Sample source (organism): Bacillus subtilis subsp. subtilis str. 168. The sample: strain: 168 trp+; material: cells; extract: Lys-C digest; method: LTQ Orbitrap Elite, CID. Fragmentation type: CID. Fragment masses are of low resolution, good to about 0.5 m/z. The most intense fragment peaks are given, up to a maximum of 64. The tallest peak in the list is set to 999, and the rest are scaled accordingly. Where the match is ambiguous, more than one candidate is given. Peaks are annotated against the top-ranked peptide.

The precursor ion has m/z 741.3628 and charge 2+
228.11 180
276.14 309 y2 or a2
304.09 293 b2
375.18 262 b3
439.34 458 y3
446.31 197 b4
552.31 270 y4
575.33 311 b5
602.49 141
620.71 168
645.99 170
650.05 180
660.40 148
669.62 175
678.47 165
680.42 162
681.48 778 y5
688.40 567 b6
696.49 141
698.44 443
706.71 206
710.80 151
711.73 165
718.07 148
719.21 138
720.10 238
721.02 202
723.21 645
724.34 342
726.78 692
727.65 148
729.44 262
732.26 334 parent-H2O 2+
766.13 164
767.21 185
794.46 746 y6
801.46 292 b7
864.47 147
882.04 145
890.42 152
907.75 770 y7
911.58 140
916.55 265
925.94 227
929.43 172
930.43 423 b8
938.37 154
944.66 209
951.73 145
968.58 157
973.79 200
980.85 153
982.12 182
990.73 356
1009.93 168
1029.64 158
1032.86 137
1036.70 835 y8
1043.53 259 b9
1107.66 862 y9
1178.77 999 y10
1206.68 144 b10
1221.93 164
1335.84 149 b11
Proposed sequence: (cam)-DMAAEIIELYEK (prob. 0.70)
Precursor neutral mass: 1480.711 Da